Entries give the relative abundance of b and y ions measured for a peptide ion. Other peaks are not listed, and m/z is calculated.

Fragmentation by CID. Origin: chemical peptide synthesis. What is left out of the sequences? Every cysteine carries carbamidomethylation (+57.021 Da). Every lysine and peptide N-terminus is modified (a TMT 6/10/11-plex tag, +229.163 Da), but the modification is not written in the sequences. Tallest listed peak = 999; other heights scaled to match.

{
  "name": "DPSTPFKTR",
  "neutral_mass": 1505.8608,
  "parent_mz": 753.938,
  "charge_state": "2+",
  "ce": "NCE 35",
  "peak_mz": [345.20,581.84,616.36,630.33,666.88,877.55,1162.68,1332.76],
  "relInt": [140,999,10,30,20,40,210,10],
  "ann": ["b1","y8++","b7++","b4","b8++","y5","y8","b8"]
}

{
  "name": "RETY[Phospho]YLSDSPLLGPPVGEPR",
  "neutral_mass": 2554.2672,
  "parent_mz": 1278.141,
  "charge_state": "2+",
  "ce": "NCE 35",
  "peak_mz": [386.27,458.24,515.31,609.85,616.36,654.36,751.41,761.34,808.43,848.95,859.39,874.43,902.94,921.52,951.47,970.46,999.99,1020.99,1022.45,1034.60,1049.53,1078.04,1085.51,1131.65,1135.54,1142.56,1191.08,1218.68,1222.57,1333.71,1337.60,1420.74,1424.63,1521.68,1533.83,1634.77,1696.89,1747.85,1804.87],
  "relInt": [10,20,10,20,10,10,110,10,210,10,30,10,40,90,30,20,30,20,30,60,70,30,30,260,70,60,90,999,110,60,689,40,50,20,30,40,30,120,60],
  "ann": ["b1","y4","b2","y12++","b3","y6","y7","b10++","y8","y16++","b4","b12++","b13++","y9","b14++","y17++","b15++","y18++","b5","y10","b16++","b17++","y19++","y11","b6","b18++","b19++","y12","b7","y13","b8","y14","b9","b10","y15","b11","y16","b12","b13"]
}

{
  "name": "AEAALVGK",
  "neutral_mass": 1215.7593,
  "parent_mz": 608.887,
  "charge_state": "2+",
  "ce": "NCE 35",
  "peak_mz": [301.21,376.28,430.25,433.30,501.29,532.37,572.32,645.45,685.41,716.49,784.48,787.52,841.50,916.57],
  "relInt": [230,200,629,999,480,779,769,529,859,460,629,549,120,300],
  "ann": ["b1","y1","b2","y2","b3","y3","b4","y4","b5","y5","b6","y6","b7","y7"]
}

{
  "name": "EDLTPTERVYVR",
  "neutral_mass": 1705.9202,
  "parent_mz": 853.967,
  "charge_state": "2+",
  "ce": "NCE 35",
  "peak_mz": [359.21,437.25,461.76,474.24,510.29,536.32,560.81,586.31,587.32,617.35,635.85,674.86,688.37,692.42,717.38,766.91,785.42,821.46,886.47,1015.51,1019.56,1120.61,1171.62,1233.69,1348.72,1433.75,1532.82],
  "relInt": [149,42,149,765,64,149,42,64,128,999,21,701,298,234,170,276,42,978,42,234,340,42,42,361,85,42,361],
  "ann": ["b1","y3","y7++","b2","y8++","y4","y9++","b8++","b3","y10++","b9++","y11++","b4","y5","b10++","b11++","b5","y6","b6","b7","y8","y9","b8","y10","y11","b10","b11"]
}

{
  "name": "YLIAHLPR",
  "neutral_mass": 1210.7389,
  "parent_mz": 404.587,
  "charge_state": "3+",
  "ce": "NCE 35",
  "peak_mz": [136.59,175.12,193.13,261.66,272.17,297.18,353.72,385.26,393.23,410.26,414.25,470.79,506.32,519.32,522.31,593.35,619.40,690.44,706.44,827.50],
  "relInt": [10,120,10,869,589,360,50,999,110,10,559,180,649,10,669,380,609,859,10,20],
  "ann": ["y2++","y1","y3++","y4++","y2","y5++","y6++","y3","b1","y7++","b5++","b6++","b2","b7++","y4","y5","b3","b4","y6","b5"]
}

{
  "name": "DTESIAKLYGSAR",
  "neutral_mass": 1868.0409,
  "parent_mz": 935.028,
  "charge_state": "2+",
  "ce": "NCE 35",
  "peak_mz": [345.20,390.21,446.24,553.27,575.29,602.35,647.89,658.89,662.32,666.36,712.41,740.43,762.93,768.94,775.40,812.45,846.44,847.97,1023.61,1094.65,1203.70,1207.74,1294.77,1316.78,1423.81,1479.85,1524.86,1536.87,1623.90,1694.94],
  "relInt": [80,50,20,60,100,30,210,20,60,90,30,100,999,50,60,50,50,80,60,160,100,50,170,70,60,40,110,20,30,80],
  "ann": ["b1","y4","b2","y5","b3","b7++","y10++","b8++","b4","y6","y11++","b9++","y12++","b10++","b5","b11++","b6","b12++","y7","y8","b7","y9","y10","b8","y11","b9","y12","b10","b11","b12"]
}

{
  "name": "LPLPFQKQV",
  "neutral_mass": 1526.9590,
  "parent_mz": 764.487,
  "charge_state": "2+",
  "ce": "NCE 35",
  "peak_mz": [343.25,440.31,488.29,544.84,553.39,593.36,603.40,641.92,650.44,705.95,731.46,797.51,878.53,925.57,975.58,1088.67,1185.72],
  "relInt": [370,40,160,20,160,110,60,90,10,120,60,20,20,20,360,20,999],
  "ann": ["b1","b2","y6++","y7++","b3","y8++","y3","b7++","b4","b8++","y4","b5","y5","b6","y6","y7","y8"]
}

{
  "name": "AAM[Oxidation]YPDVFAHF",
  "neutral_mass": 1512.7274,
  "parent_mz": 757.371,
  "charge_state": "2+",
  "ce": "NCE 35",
  "peak_mz": [301.21,303.15,372.24,374.18,519.28,521.25,607.27,620.32,674.83,682.34,735.35,832.40,894.42,993.49,995.46,1140.56,1142.50,1211.60,1213.53],
  "relInt": [20,180,30,50,40,80,20,200,999,100,160,40,280,170,20,140,20,619,30],
  "ann": ["b1","y2","b2","y3","b3","y4","y10++","y5","b10++","b4","y6","y7","b6","b7","y8","b8","y9","b9","y10"]
}

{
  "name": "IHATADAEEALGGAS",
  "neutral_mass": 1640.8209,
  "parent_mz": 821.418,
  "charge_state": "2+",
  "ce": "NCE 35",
  "peak_mz": [404.21,455.25,475.25,480.31,519.77,551.35,584.30,604.29,619.81,652.40,676.36,704.87,723.44,733.34,768.90,804.37,838.46,909.50,990.44,1038.54,1167.58,1238.62,1351.71],
  "relInt": [20,30,20,20,70,30,240,20,999,20,360,400,50,789,519,50,50,40,10,50,60,80,40],
  "ann": ["y5","b7++","y6","b2","b8++","b3","b9++","y7","b10++","b4","b11++","b12++","b5","y8","b14++","y9","b6","b7","y11","b8","b9","b10","b11"]
}